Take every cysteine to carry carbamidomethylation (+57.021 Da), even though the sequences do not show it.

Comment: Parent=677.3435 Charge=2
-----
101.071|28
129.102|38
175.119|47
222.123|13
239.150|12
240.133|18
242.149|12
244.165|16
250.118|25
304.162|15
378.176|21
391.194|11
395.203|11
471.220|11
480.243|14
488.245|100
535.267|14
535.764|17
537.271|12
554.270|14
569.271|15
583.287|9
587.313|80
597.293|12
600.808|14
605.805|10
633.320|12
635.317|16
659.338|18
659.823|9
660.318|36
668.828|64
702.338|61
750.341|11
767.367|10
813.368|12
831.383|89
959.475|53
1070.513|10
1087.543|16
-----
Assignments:
immonium Q: 101.071
y_1+: 175.119
a_2+: 239.150
int(IQ): 242.149
y_2+: 304.162
b_3-NH3+: 378.176
y_3+: 391.194
b_3+: 395.203
y_4-NH3+: 471.220
y_8++: 480.243
y_4+: 488.245
y_9-H2O++: 535.267
y_9-NH3++: 535.764
y_5+: 587.313
y_10++: 600.808
b_5-NH3+: 635.317
prec-NH3++: 668.828
y_6+: 702.338
b_6-NH3+: 750.341
b_6+: 767.367
y_7-H2O+: 813.368
y_7+: 831.383
y_8+: 959.475
y_9-NH3+: 1070.513
y_9+: 1087.543
Candidate peptides:
  H(+15.99)IQKEDVPSER, 0.90
Modified residues: oxidation on H1; Elemental formula: C56H92N18O21; Calculated monoisotopic mass: 1352.6684 Da; Intensity explained: 75%; Backbone bonds with an ion: 10 of 10; Residues the ladder does not order: none

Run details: Sample origin: Homo sapiens. Conditions of this sample: material: ancient tooth. Digested with trypsin. The instrument in this experiment was Orbitrap Exploris 480.